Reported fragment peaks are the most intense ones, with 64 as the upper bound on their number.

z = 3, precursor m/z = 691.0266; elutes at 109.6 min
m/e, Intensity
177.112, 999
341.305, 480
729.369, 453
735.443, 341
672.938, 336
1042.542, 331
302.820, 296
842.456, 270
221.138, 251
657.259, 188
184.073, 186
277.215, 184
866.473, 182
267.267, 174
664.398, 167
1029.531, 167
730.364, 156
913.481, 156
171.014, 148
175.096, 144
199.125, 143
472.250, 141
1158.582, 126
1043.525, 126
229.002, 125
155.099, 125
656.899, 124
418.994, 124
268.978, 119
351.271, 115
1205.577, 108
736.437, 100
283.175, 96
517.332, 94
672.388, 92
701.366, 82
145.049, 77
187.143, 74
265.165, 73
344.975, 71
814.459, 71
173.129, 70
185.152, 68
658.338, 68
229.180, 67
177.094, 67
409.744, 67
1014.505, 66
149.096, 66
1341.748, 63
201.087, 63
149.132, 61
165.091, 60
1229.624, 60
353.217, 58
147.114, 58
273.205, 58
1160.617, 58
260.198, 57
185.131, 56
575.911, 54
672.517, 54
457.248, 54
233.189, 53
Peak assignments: [(147.114, "y1 +K"), (260.198, "y2 +L"), (187.143, "y3^2+ +L"), (517.332, "y5 +GS"), (664.398, "y6 +F"), (735.443, "y7 +A"), (866.473, "y8 +M"), (1029.531, "y9 +Y"), (1158.582, "y10 +E"), (1229.624, "y11 +A"), (472.250, "b4"), (658.338, "b5 +W"), (729.369, "b6 +A"), (842.456, "b7 +L"), (913.481, "b8 +A"), (457.248, "b8^2+"), (1042.542, "b9 +E"), (1205.577, "b10 +Y"), (814.459, "a7")]
First choice: RTVDWALAEYMAFGSLLK
Posterior probability: 0.99
Modifications: none
Molecular formula: C96H147N23O26S
Precursor error: -1.4 ppm
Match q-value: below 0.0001
Order not shown by the fragments: R1-D4, G14-S15

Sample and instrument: organism=Mus musculus. Experimental condition: strain: NRAS-mutated mouse melanoma cells; material: cultured melanoma cells; medium: HAM F-12 with 10% fetal bovine serum; extract: anti-ARAF immunoprecipitation, on-bead tryptic digest. Digestion: trypsin. Measured on Q Exactive HF-X (HCD).